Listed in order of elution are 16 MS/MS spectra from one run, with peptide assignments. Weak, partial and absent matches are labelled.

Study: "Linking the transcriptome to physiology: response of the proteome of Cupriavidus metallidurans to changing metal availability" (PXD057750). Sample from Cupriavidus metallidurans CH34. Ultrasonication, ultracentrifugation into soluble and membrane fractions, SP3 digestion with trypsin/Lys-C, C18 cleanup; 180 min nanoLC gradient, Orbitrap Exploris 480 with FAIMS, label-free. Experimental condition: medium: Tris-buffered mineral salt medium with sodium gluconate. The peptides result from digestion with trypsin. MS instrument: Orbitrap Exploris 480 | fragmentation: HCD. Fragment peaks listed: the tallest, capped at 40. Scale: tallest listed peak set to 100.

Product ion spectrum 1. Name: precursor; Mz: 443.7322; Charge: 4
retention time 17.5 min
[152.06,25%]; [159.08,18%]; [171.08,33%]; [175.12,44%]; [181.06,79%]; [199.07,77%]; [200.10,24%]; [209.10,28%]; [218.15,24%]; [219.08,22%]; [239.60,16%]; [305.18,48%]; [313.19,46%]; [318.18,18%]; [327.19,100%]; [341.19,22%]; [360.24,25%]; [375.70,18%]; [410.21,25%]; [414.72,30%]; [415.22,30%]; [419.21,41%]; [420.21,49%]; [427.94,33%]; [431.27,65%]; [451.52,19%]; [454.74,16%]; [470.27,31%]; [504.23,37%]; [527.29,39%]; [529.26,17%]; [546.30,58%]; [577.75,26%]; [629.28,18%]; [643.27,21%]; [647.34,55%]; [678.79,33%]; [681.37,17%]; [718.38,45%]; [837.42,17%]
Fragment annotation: 175.12 [y(1) +R], 360.24 [y(3) +GK], 431.27 [y(4) +A], 546.30 [y(5) +D], 647.34 [y(6) +T], 718.38 [y(7) +A], 470.27 [b(4)], 527.29 [b(5) +G], 681.37 [b(7) +T(-18.01)A], 341.19 [b(7)^2], 529.26 [y(5)-NH3], 414.72 [y(8)-H2O^2], 415.22 [y(8)-NH3^2], 375.70 [b(8)-H2O^2], 837.42 [b(9)-H2O], 419.21 [b(9)-H2O^2], 454.74 [b(10)-H2O^2], 159.08 [int. AS], 200.10 [int. AQ]
Proposed sequence: RVVDGT(-18.01)ASSAQATDAGKR - fair
Measured neutral mass: 1770.900 Da

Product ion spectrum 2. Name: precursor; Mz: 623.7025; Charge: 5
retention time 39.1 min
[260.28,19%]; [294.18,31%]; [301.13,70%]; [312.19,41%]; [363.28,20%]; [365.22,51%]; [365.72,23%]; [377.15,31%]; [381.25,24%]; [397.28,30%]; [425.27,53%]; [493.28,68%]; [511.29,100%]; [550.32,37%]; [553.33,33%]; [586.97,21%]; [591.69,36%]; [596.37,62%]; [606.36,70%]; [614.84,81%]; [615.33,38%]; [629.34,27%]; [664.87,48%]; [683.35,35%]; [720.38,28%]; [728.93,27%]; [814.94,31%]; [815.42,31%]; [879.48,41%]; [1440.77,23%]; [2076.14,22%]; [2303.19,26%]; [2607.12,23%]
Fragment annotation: 365.22 [y(6)^2], 615.33 [y(10)^2], 664.87 [y(11)^2 +V], 814.94 [y(14)^2 +GDK], 629.34 [y(16)^3 +KE], 301.13 [b(2) +YH], 377.15 [b(6)^2]
Proposed sequence: YHAHDEANQYKEGDKVEIQ(+0.98)ETRPLSR - tentative or YHAHDEAN(+0.98)QYKEGDKVEIQETRPLSR - speculative
The site of the modification is ambiguous.
Measured neutral mass: 3113.476 Da

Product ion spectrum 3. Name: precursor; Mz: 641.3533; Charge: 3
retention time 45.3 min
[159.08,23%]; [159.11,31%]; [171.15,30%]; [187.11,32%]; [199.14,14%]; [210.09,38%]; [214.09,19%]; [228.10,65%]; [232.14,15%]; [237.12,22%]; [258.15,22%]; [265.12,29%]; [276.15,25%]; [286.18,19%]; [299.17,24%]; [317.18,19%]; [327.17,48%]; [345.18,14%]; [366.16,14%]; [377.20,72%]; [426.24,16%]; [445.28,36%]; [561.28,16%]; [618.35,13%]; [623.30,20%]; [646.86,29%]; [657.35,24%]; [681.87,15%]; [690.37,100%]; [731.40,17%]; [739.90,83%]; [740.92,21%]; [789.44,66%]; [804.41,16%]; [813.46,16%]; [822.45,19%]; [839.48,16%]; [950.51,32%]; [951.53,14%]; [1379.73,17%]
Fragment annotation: 445.28 [y(4)], 657.35 [y(6) +PN(+0.98)], 813.46 [y(7) +R], 950.51 [y(8) +H], 618.35 [y(11)^2 +TAL], 646.86 [y(12)^2 +G], 1379.73 [y(13) +S], 690.37 [y(13)^2], 739.90 [y(14)^2 +V], 789.44 [y(15)^2 +V], 159.08 [b(2) +AS], 345.18 [b(4) +SV], 681.87 [b(14)^2], 731.40 [y(14)-NH3^2], 228.10 [b(3)-H2O], 327.17 [b(4)-H2O], 426.24 [b(5)-H2O], 317.18 [a(4)], 159.11 [int. SV-CO], 171.15 [int. VV-CO], 187.11 [int. SV], 199.14 [int. VV], 286.18 [int. SVV], 299.17 [int. GQI]
Proposed sequence: ASSVVVSGTALHRPN(+0.98)GQIK - firm
Modifications: deamidation on N15; Measured neutral mass: 1921.038 Da

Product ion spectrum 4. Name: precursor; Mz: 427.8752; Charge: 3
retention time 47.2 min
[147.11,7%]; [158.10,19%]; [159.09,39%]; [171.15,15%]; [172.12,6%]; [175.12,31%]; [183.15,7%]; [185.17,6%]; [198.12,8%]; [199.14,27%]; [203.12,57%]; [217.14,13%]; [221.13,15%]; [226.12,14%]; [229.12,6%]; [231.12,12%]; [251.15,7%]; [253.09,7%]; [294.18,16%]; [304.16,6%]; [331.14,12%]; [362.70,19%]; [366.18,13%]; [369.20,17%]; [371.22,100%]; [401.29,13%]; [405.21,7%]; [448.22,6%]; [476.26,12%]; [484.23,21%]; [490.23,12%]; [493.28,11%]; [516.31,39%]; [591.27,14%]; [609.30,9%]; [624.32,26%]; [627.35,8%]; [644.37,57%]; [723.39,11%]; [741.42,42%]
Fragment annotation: 175.12 [y(1) +R], 369.20 [y(3) +GH], 484.23 [y(4) +N(+0.98)], 251.15 [b(2) +IH], 366.18 [b(3) +D], 159.09 [imm W]
Proposed sequence: IHDVFWN(+0.98)GHR - tentative
Measured neutral mass: 1280.604 Da

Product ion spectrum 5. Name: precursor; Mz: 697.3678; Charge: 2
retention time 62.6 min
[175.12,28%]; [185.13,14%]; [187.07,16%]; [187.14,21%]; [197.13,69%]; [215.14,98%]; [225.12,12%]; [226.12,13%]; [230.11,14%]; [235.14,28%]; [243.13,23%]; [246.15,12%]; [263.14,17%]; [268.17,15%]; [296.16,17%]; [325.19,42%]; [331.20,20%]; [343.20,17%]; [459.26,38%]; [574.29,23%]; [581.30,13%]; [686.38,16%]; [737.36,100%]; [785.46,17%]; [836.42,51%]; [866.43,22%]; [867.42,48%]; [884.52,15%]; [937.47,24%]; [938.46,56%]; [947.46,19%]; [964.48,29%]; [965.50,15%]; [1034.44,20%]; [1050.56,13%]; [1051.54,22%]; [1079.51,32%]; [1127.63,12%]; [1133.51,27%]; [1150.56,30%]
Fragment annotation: 867.42 [y(8)], 938.46 [y(9) +A], 1051.54 [y(10) +L], 215.14 [b(2) +LT], 343.20 [b(3) +Q], 581.30 [y(11)-H2O^2], 197.13 [b(2)-H2O], 325.19 [b(3)-H2O], 187.14 [a(2)]
Proposed sequence: LTQLAGSFN(+0.98)SQVK - tentative or LTQLAGSFNSQ(+0.98)VK - speculative
The site of the modification is ambiguous.
Measured neutral mass: 1392.721 Da

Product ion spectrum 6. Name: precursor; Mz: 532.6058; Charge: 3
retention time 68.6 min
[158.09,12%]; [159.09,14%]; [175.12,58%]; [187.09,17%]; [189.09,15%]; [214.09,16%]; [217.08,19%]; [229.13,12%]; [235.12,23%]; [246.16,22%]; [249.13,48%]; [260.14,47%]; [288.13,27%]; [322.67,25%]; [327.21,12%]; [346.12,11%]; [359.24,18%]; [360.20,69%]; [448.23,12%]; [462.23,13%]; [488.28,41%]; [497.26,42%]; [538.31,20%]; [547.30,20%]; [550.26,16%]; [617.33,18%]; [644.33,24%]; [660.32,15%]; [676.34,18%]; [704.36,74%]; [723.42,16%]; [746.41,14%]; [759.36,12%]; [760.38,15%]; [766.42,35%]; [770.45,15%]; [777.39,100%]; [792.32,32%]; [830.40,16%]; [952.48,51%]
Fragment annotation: 175.12 [y(1) +R], 360.20 [y(3) +GQ], 497.26 [y(4) +H], 249.13 [y(4)^2], 644.33 [y(5) +F], 322.67 [y(5)^2], 759.36 [y(6) +D], 830.40 [y(7) +A], 327.21 [b(3) +VAR], 538.31 [b(5) +PN], 766.42 [b(7) +LD], 952.48 [b(9) +AD], 158.09 [y(1)-NH3], 704.36 [y(12)-H2O^2]
Proposed sequence: VARPNLDADFHGQR - firm
Modifications: none; Measured neutral mass: 1594.796 Da

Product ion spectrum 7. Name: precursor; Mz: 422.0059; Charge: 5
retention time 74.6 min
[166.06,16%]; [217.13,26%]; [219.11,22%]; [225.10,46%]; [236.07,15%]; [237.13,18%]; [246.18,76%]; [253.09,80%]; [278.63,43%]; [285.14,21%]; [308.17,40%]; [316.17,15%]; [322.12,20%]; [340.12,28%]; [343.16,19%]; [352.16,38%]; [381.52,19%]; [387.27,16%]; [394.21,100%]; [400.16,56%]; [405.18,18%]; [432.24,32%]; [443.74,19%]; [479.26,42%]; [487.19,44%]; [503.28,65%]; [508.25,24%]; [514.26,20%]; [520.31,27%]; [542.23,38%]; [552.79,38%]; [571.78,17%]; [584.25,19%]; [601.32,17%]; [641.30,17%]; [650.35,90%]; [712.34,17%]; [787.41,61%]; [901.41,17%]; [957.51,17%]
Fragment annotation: no ion series assigned
Proposed sequence: unassigned
Measured neutral mass: 2104.993 Da

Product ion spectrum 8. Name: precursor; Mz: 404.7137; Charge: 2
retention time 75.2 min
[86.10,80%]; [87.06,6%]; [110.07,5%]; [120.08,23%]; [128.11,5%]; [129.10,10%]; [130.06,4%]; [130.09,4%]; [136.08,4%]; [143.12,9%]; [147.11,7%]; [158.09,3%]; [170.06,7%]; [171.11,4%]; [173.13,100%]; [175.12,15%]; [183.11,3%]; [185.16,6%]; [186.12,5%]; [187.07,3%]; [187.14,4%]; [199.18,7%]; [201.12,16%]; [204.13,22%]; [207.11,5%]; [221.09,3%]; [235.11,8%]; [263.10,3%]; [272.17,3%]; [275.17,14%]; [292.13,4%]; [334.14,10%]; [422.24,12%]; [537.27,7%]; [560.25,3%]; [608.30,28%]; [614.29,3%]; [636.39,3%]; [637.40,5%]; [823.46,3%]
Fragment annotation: 147.11 [y(1) +K], 204.13 [y(2) +G], 275.17 [y(3) +A], 422.24 [y(4) +F], 537.27 [y(5) +D], 608.30 [y(6) +A], 201.12 [b(2) +SL], 129.10 [y(1)-H2O], 130.09 [y(1)-NH3], 186.12 [y(2)-H2O], 183.11 [b(2)-H2O], 173.13 [a(2)], 187.07 [int. AD], 235.11 [int. DF-CO], 263.10 [int. DF], 334.14 [int. ADF], 86.10 [imm L/I], 120.08 [imm F]
Proposed sequence: SLADFAGK - firm
Modifications: none; Measured neutral mass: 807.413 Da

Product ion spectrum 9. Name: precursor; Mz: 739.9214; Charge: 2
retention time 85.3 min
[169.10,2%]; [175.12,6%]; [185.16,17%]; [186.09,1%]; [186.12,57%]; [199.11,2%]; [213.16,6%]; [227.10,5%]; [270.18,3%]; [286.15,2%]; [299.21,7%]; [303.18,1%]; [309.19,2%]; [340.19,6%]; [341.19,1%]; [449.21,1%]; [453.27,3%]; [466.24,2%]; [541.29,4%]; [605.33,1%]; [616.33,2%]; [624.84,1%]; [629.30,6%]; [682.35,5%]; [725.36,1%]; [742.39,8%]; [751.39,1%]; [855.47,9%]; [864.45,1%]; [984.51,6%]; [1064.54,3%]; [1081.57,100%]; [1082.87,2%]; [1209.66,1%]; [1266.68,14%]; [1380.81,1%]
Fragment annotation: 175.12 [y(1) +R], 303.18 [y(2) +Q], 466.24 [y(3) +Y], 629.30 [y(4) +Y], 742.39 [y(5) +L], 855.47 [y(6) +I], 984.51 [y(7) +E], 1081.57 [y(8) +P], 541.29 [y(8)^2], 1209.66 [y(9) +K], 605.33 [y(9)^2], 1266.68 [y(10) +G], 213.16 [b(2) +VL], 270.18 [b(3) +G], 286.15 [y(2)-NH3], 449.21 [y(3)-NH3], 725.36 [y(5)-NH3], 1064.54 [y(8)-NH3], 624.84 [y(10)-H2O^2], 185.16 [a(2)], 186.12 [int. GK], 199.11 [int. PE-CO], 227.10 [int. PE], 299.21 [int. LGK], 340.19 [int. PEI], 453.27 [int. PEIL], 616.33 [int. PEILY]
Proposed sequence: VLGKPEILYYQR - firm
Modifications: none; Measured neutral mass: 1477.828 Da

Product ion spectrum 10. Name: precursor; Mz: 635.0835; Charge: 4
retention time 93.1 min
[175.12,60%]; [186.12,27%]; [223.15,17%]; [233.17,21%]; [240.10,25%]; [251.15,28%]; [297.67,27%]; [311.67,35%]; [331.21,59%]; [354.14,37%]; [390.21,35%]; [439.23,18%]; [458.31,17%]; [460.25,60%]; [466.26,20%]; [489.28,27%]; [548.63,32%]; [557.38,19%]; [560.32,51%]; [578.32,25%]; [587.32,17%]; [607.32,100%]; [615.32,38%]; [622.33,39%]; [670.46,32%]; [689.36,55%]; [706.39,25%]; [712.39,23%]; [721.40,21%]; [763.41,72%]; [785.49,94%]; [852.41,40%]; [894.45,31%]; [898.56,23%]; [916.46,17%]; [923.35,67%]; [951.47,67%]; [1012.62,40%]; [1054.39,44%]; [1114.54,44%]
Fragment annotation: 175.12 [y(1) +R], 331.21 [y(3) +GV], 460.25 [y(4) +E], 607.32 [y(5) +F], 706.39 [y(6) +V], 763.41 [y(7) +G], 894.45 [y(8) +M], 951.47 [y(9) +G], 1114.54 [y(10) +Y], 852.41 [y(15)^2], 622.33 [b(5)], 311.67 [b(5)^2], 721.40 [b(6) +V], 587.32 [b(10)^2], 712.39 [b(12)^2 +LH], 548.63 [b(14)^3 +YG], 916.46 [b(16)^2 +MG], 689.36 [y(6)-NH3], 578.32 [b(10)-H2O^2], 223.15 [int. IH-CO], 251.15 [int. IH]
Proposed sequence: DAK(+57.02)IHVLTHTLHYGMGVFEGVR - tentative or DAKIH(+57.02)VLTHTLHYGMGVFEGVR - speculative or (+57.02)-DAKIHVLTHTLHYGMGVFEGVR - speculative
The site of the modification is ambiguous.
Measured neutral mass: 2536.305 Da

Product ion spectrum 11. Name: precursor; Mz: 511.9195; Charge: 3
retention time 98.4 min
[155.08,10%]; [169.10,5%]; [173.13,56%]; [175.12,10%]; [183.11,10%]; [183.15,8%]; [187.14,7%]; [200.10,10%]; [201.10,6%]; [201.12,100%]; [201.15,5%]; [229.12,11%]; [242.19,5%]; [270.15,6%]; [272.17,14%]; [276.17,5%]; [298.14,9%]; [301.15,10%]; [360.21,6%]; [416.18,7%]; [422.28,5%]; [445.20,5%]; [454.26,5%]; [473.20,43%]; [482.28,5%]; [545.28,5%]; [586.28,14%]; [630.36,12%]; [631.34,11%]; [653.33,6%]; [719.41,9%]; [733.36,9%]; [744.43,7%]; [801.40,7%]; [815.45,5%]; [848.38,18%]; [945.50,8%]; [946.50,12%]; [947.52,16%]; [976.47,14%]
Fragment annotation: 301.15 [y(3) +N(-17.03)GK], 416.18 [y(4) +D], 473.20 [y(5) +G], 586.28 [y(6) +I], 733.36 [y(7) +F], 848.38 [y(8) +D], 976.47 [y(9) +K], 545.28 [y(10)^2 +L], 653.33 [y(12)^2 +DT], 229.12 [b(2) +DL], 445.20 [b(4) +DT], 801.40 [b(7) +LKD], 201.12 [a(2)], 242.19 [int. LK]
Proposed sequence: DLDTLKDFIGDN(-17.03)GK - fair
Measured neutral mass: 1532.737 Da

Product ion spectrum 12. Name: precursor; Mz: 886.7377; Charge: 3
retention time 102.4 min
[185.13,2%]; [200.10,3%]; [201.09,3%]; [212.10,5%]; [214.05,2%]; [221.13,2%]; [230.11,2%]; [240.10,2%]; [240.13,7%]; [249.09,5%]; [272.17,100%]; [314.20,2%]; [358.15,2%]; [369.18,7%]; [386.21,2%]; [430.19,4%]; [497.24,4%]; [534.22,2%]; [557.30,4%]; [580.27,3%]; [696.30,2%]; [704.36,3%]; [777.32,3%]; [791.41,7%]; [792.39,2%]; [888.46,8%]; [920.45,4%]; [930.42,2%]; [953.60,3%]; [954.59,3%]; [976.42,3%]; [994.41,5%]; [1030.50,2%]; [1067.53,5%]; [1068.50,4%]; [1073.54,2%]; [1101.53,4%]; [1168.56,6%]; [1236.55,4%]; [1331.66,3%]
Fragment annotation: 272.17 [y(2) +PR], 557.30 [y(5) +GLD], 704.36 [y(6) +F], 791.41 [y(7) +S], 920.45 [y(8) +E], 1067.53 [y(9) +F], 1168.56 [y(10) +T], 249.09 [b(2) +TM(+15.99)], 994.41 [b(9)], 534.22 [b(5)-H2O], 777.32 [b(7)-H2O], 930.42 [b(9)-CH4SO], 976.42 [b(9)-H2O], 200.10 [int. QA], 201.09 [int. AE], 212.10 [int. TQ-H2O], 230.11 [int. TQ], 240.13 [int. APA], 369.18 [int. PAAE], 430.19 [int. AEQT], 497.24 [int. PAAEQ]
Proposed sequence: TM(+15.99)TTTQDQAPAAEQTFESFGLDPR - good
Modifications: oxidation on M2; Measured neutral mass: 2657.191 Da

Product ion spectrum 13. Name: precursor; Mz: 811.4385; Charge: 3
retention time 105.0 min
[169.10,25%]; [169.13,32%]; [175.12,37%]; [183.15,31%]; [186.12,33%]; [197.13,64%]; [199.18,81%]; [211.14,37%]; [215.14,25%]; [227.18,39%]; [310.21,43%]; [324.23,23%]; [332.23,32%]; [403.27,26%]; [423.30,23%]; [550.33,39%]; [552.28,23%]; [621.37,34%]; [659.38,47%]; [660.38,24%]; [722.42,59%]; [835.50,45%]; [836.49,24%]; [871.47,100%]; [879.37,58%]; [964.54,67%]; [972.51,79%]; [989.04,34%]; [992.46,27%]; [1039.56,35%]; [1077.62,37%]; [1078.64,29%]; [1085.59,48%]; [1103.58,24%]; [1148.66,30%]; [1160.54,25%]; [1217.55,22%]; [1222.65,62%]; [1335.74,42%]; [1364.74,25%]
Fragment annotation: 332.23 [y(2) +K(+57.02)K], 403.27 [y(3) +A], 550.33 [y(4) +F], 621.37 [y(5) +A], 722.42 [y(6) +T], 835.50 [y(7) +L], 964.54 [y(8) +E], 1077.62 [y(9) +I], 1148.66 [y(10) +A], 1364.74 [y(12) +SE], 197.13 [b(2) +VP], 310.21 [b(3) +I], 423.30 [b(4) +I], 169.13 [a(2)], 324.23 [int. PII]
Proposed sequence: VPIIAGTGGNSTSEAIELTAFAK(+57.02)K - tentative or VPIIAGTGGNSTSEAIELTAFAKK(+57.02) - speculative
The site of the modification is ambiguous.
Measured neutral mass: 2431.294 Da

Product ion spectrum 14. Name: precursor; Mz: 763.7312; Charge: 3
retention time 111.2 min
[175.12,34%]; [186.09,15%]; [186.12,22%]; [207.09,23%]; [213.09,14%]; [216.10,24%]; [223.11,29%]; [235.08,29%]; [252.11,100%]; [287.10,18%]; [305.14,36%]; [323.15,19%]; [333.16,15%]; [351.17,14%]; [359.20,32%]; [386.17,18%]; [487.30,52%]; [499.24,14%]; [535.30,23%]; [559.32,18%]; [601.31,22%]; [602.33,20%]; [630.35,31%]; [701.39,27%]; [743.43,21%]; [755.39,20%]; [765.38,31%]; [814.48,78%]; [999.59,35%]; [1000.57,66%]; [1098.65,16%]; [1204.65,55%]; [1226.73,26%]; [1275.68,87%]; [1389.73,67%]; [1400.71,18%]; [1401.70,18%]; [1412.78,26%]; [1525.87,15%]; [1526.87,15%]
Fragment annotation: 175.12 [y(1) +R], 359.20 [y(3) +PS], 559.32 [y(5) +SI], 630.35 [y(6) +A], 743.43 [y(7) +L], 814.48 [y(8) +A], 1000.57 [y(9) +K(+58.01)], 1526.87 [y(15)], 216.10 [b(3) +AGS]
Proposed sequence: AGSYNGNVLDAGAVK(+58.01)ALASIPSR - tentative
Measured neutral mass: 2288.172 Da

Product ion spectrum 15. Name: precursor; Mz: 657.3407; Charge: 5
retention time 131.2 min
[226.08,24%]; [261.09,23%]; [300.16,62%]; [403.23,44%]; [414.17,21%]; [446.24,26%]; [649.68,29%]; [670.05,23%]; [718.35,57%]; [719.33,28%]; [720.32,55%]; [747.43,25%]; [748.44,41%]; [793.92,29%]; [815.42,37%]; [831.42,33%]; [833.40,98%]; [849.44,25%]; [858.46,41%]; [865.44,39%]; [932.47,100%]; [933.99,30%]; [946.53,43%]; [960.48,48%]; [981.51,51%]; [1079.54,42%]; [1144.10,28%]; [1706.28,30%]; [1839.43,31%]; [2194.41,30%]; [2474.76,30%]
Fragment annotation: 403.23 [y(5)], 720.32 [y(8) +SN(+0.98)D], 833.40 [y(9) +L], 932.47 [y(10) +V], 1079.54 [y(11) +F], 981.51 [y(19)^2], 300.16 [int. GLE]
Proposed sequence: SGDGPVDGQGKPLLPHGLEVLHFVLSN(+0.98)DAGAGK - tentative
Measured neutral mass: 3281.667 Da

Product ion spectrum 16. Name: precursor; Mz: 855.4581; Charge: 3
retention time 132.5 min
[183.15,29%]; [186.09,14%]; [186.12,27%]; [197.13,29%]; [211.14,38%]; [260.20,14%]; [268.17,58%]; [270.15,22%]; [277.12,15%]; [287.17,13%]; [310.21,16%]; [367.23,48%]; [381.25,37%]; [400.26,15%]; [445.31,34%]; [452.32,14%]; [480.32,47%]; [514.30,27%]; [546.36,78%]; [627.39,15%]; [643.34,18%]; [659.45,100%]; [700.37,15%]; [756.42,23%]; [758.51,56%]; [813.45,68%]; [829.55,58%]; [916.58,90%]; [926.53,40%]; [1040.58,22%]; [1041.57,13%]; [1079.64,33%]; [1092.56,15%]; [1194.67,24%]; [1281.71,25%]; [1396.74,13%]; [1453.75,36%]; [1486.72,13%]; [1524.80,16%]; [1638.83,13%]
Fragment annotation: 260.20 [y(2) +LK], 445.31 [y(3) +K(+57.02)], 546.36 [y(4) +T], 659.45 [y(5) +I], 758.51 [y(6) +V], 829.55 [y(7) +A], 916.58 [y(8) +S], 1079.64 [y(9) +Y], 1194.67 [y(10) +D], 1281.71 [y(11) +S], 1396.74 [y(12) +D], 1453.75 [y(13) +G], 1524.80 [y(14) +A], 1638.83 [y(15) +N], 1092.56 [y(20)^2], 211.14 [b(2) +IP], 310.21 [b(3) +V], 381.25 [b(4) +A], 480.32 [b(5) +V], 627.39 [b(6) +F], 756.42 [b(7) +E], 813.45 [b(8) +G], 926.53 [b(9) +I], 1040.58 [b(10) +N], 183.15 [a(2)], 452.32 [a(5)], 186.09 [int. NA], 197.13 [int. PV], 268.17 [int. PVA], 277.12 [int. FE], 287.17 [int. TK(+57.02)], 367.23 [int. PVAV], 400.26 [int. ITK(+57.02)], 514.30 [int. PVAVF], 643.34 [int. PVAVFE]
Proposed sequence: IPVAVFEGINAGDSDYSAVITK(+57.02)LK - fair or PIVAVFEGINAGDSDYSAVITK(+57.02)LK - speculative
The order of two neighbouring residues is in doubt.
Measured neutral mass: 2563.352 Da